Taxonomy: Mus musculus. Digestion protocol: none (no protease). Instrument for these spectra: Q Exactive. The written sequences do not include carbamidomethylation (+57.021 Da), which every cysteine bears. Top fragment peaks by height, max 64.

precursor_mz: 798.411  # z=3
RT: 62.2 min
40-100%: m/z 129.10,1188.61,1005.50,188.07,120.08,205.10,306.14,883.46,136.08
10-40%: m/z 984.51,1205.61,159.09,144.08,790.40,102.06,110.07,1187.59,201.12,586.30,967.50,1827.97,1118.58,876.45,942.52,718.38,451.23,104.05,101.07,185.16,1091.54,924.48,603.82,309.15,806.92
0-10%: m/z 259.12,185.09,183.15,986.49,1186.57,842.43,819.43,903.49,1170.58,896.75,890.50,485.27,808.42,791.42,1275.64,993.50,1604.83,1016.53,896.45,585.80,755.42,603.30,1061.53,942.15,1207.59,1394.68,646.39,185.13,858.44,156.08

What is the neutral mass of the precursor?
Neutral mass = 3 × (m/z − 1.00728) = 2392.211 Da.

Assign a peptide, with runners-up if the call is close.
KVTNGAFTGEISPGMIKDLGATW
Confidence in the match: near certain

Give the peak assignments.
1188.61 [y11]; 1005.50 [b10]; 120.08 [immonium F]; 205.10 [y1]; 306.14 [y2]; 1205.61 [b12]; 159.09 [immonium W]; 790.40 [y7]; 102.06 [immonium E]; 1187.59 [b12-H2O]; 201.12 [int VT]; 1118.58 [b11]; 876.45 [b9]; 718.38 [b7]; 104.05 [immonium M]; 1091.54 [y10]; 185.09 [int SP]; 819.43 [b8]; 903.49 [y8]; 1170.58 [y11-H2O]; 1275.64 [y12]; 1016.53 [y9-H2O]; 585.80 [y11-H2O++]; 603.30 [b12++]; 858.44 [b9-H2O]

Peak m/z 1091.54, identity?
The peak at m/z 1091.54 is assigned to y10, which represents the last 10 residues (GMIKDLGATW), charge 1+.